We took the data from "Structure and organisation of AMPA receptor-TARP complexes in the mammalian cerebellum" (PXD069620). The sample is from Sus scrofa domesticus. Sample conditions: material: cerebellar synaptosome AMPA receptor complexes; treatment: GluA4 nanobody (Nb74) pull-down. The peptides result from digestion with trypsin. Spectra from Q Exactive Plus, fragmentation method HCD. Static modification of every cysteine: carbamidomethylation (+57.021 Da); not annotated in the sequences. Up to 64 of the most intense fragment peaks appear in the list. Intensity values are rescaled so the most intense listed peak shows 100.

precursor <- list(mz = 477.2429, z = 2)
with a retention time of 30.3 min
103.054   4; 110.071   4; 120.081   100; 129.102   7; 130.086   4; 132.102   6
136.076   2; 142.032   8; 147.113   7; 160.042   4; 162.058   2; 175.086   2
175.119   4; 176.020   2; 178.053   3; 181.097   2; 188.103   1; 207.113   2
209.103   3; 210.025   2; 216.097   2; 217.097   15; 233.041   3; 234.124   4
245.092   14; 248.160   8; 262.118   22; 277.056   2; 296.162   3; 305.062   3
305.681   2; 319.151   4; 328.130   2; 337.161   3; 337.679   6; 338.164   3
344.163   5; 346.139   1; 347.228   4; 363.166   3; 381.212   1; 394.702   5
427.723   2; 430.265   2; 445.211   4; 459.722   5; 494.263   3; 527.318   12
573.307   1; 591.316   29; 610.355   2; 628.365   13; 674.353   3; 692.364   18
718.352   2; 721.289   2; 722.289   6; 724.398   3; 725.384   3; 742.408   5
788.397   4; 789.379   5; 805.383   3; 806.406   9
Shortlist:
* FNTPM(ox)VTK, almost certain, 99%
Modifications: oxidation on M5 | Theoretical neutral mass: 952.4688 Da | Mass error: +2.6 ppm | Share of listed intensity explained: 73% | Bond coverage: 7 of 7 | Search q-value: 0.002 | Neutral mass: 952.471 Da | Stretches of unproven order: none
Annotated peaks:
- 120.081: Imm-F
- 591.316: y5
- 262.118: b2
- 692.364: y6
- 245.092: b2-NH3
- 628.365: y6-CH4SO
- 527.318: y5-CH4SO
- 806.406: y7
- 248.160: y2
- 147.113: y1
- 129.102: y1-H2O
- 337.679: y6-H2O 2+
- 742.408: y7-CH4SO
- 789.379: y7-NH3
- 394.702: y7-H2O 2+
- 344.163: int(PM(ox)V)
- 347.228: y3
- 788.397: y7-H2O
- 234.124: a2
- 445.211: int(TPM(ox)V)
- 130.086: y1-NH3
- 296.162: y5 2+
- 494.263: y4
- 363.166: b3
- 674.353: y6-H2O
- 430.265: y4-CH4SO
- 216.097: int(NT)
- 573.307: y5-H2O
- 188.103: int(NT-CO)
- 346.139: b3-NH3